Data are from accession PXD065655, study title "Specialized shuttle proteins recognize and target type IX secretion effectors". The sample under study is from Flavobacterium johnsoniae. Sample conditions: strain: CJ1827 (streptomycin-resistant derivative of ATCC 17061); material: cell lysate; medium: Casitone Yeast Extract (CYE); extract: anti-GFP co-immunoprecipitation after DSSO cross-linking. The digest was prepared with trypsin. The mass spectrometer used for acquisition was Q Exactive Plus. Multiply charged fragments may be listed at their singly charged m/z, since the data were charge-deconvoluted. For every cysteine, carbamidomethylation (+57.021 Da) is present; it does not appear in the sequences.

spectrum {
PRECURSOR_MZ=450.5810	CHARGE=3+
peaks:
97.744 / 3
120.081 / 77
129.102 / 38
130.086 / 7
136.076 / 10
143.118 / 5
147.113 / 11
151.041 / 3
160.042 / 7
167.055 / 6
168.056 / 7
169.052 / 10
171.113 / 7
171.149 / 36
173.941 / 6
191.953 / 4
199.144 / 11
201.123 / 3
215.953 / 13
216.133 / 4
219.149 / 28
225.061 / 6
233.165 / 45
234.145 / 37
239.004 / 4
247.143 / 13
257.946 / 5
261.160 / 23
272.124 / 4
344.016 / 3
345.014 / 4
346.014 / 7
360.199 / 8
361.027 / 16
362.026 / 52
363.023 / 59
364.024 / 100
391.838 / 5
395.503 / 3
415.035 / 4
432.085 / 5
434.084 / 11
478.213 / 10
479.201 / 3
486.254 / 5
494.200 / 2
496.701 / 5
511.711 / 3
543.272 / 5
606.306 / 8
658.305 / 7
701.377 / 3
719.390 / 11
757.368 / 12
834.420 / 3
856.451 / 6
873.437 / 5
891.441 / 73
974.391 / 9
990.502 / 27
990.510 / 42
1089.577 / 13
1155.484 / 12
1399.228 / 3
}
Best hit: LFVVGDLKEDSK
Match confidence: secure
Calculated monoisotopic mass: 1348.7238 Da | Error: -2.0 ppm | Intensity explained: 44% | Residues the ladder does not order: L1-F2, E9-D10
Peak labels: y1 147.11; y2 234.15; y4 478.21; y5 606.31; y6 719.39; y6^2 360.20; y7 834.42; y8 891.44; y9 990.51; y10 1089.58; b2 261.16; y1-H2O 129.10; y1-NH3 130.09; y2-H2O 216.13; y6-H2O 701.38; y8-H2O 873.44; a2 233.17; internal VGD 272.12; internal DLKE 486.25; imm F 120.08